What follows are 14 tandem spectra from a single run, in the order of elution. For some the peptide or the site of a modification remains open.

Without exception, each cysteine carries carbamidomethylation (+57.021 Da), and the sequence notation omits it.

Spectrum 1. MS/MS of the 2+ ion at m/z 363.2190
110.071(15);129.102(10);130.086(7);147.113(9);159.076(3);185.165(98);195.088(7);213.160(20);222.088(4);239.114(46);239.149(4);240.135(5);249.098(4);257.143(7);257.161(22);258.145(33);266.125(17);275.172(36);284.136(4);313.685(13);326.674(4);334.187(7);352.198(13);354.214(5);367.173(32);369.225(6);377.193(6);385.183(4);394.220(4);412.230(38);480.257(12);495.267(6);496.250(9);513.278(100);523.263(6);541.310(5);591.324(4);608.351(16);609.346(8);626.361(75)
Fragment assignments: none made
Likeliest peptide: not identified

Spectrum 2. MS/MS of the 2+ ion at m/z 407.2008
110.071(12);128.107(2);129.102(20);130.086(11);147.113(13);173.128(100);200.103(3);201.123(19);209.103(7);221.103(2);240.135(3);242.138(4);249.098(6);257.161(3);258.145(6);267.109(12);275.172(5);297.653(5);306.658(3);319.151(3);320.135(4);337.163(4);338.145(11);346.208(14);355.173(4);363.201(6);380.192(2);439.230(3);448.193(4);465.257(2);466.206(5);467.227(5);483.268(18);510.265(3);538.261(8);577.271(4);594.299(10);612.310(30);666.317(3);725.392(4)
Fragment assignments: none made
Likeliest peptide: unidentified

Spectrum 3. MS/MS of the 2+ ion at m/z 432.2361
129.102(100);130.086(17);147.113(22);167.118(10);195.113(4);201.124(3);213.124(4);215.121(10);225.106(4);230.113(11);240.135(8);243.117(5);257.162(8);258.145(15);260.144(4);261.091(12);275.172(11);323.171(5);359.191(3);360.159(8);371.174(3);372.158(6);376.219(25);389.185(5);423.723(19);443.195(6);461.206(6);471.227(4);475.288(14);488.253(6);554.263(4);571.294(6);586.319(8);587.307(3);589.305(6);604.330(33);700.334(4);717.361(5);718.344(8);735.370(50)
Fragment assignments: none made
Likeliest peptide: none found

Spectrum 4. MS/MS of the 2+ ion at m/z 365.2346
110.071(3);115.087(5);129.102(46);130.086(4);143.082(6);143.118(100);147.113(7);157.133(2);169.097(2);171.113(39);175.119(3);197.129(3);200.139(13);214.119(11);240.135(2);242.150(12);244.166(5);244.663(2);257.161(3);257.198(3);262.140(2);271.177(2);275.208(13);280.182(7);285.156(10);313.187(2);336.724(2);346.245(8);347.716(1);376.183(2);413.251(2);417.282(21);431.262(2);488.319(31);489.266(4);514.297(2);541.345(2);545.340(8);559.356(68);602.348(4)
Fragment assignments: y1 147.11; y2 275.21; y3 346.25; y4 417.28; y5 488.32; y5++ 244.66; y6 559.36; y6++ 280.18; y7++ 336.72; b2 171.11; b3 242.15; b4 313.19; y1-H2O 129.10; y1-NH3 130.09; y2-H2O 257.20; a2 143.12; int(AA-CO) 115.09; int(AA) 143.08; int(AK) 200.14; int(AAA) 214.12; int(AAK) 271.18; int(AAAA) 285.16
Likeliest peptide: GLAAAAKK
Estimated confidence: 99%

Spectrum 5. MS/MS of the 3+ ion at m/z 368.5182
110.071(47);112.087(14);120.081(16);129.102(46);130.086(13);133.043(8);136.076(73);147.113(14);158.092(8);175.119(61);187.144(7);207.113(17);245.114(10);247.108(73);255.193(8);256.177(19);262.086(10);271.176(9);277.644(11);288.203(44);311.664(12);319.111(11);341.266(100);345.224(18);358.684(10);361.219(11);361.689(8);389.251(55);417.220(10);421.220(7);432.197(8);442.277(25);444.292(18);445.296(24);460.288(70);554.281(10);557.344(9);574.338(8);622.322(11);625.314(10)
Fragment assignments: y1 175.12; y4 417.22; y5 554.28; y5++ 277.64; y6 625.31; y7++ 361.69; y1-NH3 158.09; a2 207.11; imm. H 110.07; imm. R-NH3 112.09; imm. F 120.08; imm. Y 136.08
Likeliest peptide: AYFPAHGNAR
Estimated confidence: 80%

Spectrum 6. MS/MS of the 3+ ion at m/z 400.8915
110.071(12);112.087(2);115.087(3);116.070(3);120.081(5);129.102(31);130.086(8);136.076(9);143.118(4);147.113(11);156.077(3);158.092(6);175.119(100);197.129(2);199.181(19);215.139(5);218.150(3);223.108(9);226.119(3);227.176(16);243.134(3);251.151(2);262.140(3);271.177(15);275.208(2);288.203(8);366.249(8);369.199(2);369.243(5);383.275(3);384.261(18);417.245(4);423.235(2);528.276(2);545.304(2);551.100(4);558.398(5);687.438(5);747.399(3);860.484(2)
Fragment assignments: none made
Likeliest peptide: no confident match

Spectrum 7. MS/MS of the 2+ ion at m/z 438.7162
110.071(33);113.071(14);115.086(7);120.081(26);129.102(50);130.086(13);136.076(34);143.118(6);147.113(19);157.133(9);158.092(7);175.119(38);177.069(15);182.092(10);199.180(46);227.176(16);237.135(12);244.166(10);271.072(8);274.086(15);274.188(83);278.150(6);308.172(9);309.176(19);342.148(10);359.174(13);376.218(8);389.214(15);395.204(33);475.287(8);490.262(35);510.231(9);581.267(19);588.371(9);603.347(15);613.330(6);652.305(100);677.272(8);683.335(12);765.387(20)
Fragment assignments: none made
Likeliest peptide: none found

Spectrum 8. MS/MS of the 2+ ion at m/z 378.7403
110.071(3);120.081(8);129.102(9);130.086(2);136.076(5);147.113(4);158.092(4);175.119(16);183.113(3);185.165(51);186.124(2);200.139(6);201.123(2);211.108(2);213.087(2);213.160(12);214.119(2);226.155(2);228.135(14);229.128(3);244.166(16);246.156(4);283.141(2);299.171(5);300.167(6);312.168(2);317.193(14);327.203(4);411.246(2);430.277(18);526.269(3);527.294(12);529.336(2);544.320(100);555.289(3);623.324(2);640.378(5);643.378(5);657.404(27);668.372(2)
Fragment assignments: y1 175.12; y2 246.16; y3 317.19; y4 430.28; y5 544.32; y6 657.40; b2 213.16; b3 327.20; y1-NH3 158.09; y2-NH3 229.13; y3-NH3 300.17; y5-NH3 527.29; y6-NH3 640.38; a2 185.17; int(LN-CO) 200.14; int(LN) 228.14; int(NLA) 299.17
Likeliest peptide: VLNLAAR
Estimated confidence: 95%

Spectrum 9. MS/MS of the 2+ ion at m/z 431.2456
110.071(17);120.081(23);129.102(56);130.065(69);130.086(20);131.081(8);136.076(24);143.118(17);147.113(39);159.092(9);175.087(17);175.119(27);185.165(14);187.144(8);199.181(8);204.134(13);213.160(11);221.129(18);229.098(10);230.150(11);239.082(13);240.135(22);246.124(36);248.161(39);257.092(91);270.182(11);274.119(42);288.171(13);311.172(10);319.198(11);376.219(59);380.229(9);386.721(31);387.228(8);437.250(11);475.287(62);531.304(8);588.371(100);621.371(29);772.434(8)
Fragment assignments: none made
Likeliest peptide: no reliable match

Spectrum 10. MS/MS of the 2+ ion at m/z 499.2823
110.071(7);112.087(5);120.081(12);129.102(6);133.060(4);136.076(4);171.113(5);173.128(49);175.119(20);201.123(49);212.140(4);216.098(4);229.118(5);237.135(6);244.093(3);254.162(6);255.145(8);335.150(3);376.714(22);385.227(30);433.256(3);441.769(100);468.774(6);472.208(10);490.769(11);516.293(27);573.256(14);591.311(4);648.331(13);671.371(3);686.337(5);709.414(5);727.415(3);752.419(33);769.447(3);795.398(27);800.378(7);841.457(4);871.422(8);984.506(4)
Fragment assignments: y1 175.12; y4 516.29; y6 769.45; y6++ 385.23; y7++ 441.77; b2 229.12; y2-H2O 254.16; y2-NH3 255.15; y6-NH3 752.42; y6-NH3++ 376.71; y7-NH3++ 433.26; a2 201.12; precursor-NH3++ 490.77; imm. R-NH3 112.09; imm. F 120.08
Likeliest peptide: DIPRPFPR
Estimated confidence: 75%
Likely co-fragmented peptide: TPSQTLANLTHCR (3+), giving y2 335.15; y3 472.21; y4 573.26; y5 686.34; y6 800.38; y7 871.42; y8 984.51

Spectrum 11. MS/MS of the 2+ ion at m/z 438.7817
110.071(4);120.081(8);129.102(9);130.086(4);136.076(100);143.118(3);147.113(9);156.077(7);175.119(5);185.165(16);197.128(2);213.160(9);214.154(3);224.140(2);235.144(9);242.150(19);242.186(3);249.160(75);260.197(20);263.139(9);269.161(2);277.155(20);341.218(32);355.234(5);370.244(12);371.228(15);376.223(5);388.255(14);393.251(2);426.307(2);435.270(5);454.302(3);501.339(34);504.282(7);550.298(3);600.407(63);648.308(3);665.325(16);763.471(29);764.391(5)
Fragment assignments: y1 147.11; y2 260.20; y3 388.26; y4 501.34; y5 600.41; y6 763.47; b2 277.16; b3 376.22; y1-H2O 129.10; y1-NH3 130.09; y2-H2O 242.19; y3-H2O 370.24; y3-NH3 371.23; a2 249.16; int(VL-CO) 185.17; int(VL) 213.16; int(LQ-CO) 214.15; int(YV-CO) 235.14; int(LQ) 242.15; int(YV) 263.14; int(VLQ) 341.22; int(LQL) 355.23; int(VLQL) 454.30; int(YVLQ) 504.28; imm. Y 136.08
Likeliest peptide: LYVLQLK
Estimated confidence: 98%

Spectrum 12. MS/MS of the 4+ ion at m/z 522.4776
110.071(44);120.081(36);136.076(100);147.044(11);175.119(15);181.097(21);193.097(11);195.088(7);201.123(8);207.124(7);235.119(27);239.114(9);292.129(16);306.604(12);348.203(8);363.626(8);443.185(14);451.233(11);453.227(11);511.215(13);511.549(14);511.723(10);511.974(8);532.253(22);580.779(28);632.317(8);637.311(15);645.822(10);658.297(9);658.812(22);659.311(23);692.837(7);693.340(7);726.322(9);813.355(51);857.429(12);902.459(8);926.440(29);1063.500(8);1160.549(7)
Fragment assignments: none made
Likeliest peptide: no confident match
Some peaks fit a peptide that may have been co-isolated: YQIPHISTGDMFR (3+), giving y1 175.12; b2 292.13; y3 453.23; y6 726.32; y7 813.36; y8 926.44; y9 1063.50; y10 1160.55

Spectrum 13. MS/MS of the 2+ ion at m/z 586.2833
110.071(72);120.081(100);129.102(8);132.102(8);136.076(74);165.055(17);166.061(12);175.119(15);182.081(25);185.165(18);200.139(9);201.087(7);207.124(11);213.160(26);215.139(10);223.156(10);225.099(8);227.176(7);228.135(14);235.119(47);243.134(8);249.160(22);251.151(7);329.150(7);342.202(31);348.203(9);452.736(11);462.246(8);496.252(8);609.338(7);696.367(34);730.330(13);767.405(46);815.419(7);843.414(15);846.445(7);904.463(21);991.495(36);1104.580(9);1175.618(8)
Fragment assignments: none made
Likeliest peptide: no reliable match
Some peaks fit a peptide that may have been co-isolated: IYDPHINIAEAISHASYTVAR (4+), giving y1 175.12; y5 609.34; y6 696.37; y7 767.41; y8 904.46; y9 991.50; y10 1104.58; y11 1175.62

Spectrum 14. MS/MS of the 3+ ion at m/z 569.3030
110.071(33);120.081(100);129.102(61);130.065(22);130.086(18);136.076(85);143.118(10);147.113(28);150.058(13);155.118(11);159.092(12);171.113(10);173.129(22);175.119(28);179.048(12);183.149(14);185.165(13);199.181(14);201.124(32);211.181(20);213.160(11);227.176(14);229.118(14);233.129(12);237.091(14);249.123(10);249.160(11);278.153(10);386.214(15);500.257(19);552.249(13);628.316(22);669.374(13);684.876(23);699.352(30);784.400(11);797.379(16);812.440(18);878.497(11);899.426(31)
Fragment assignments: y1 175.12; y3 386.21; y4 500.26; y5 628.32; y6 699.35; y7 812.44; a2 249.12; imm. F 120.08; imm. Y 136.08
Likeliest peptide: EFDLLLYLAQNPNR
Estimated confidence: 90%

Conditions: Proteolytic enzyme: trypsin. Spectra were acquired by HCD fragmentation; the instrument was Orbitrap Exploris 480.